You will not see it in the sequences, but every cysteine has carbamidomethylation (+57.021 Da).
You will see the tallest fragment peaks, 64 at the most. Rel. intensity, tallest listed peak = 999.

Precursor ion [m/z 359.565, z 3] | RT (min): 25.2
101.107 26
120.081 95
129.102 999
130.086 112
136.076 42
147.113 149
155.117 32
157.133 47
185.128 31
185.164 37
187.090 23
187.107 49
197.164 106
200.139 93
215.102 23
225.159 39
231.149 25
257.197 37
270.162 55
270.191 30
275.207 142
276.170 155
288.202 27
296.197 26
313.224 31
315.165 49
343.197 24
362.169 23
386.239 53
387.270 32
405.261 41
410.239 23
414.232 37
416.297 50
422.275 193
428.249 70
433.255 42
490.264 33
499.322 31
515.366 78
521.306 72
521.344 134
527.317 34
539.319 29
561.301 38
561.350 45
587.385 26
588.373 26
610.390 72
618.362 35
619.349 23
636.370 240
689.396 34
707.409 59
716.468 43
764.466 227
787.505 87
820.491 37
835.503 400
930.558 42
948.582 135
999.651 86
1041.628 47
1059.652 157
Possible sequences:
1. KIAKDVFKK - 99%
Modified residues: none
Theoretical neutral mass: 1075.6754 Da
Explained intensity: 63%
Protein: Long-chain fatty acid transport protein 4 (SLC27A4, Q6P1M0)
Residues: 472-480
Order taken from the database: none
What each peak is:
- 147.113: y1
- 275.207: y2
- 422.275: y3
- 521.344: y4
- 636.370: y5
- 764.466: y6
- 835.503: y7
- 948.582: y8
- 313.224: b3
- 129.102: y1-H2O
- 130.086: y1-NH3
- 257.197: y2-H2O
- 618.362: y5-H2O
- 619.349: y5-NH3
- 225.159: b2-NH3
- 296.197: b3-NH3
- 539.319: b5-NH3
- 270.162: b5-NH3(2+)
- 101.107: a1
- 315.165: internal-AKD
- 343.197: internal-KDV
- 362.169: internal-DVF
- 414.232: internal-AKDV
- 428.249: internal-IAKD
- 490.264: internal-KDVF
- 120.081: imm. F

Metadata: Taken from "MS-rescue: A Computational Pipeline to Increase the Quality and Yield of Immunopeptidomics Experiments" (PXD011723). The origin of the sample is Homo sapiens. Sample preparation did not include digestion with a protease. Measured on Orbitrap Fusion Lumos.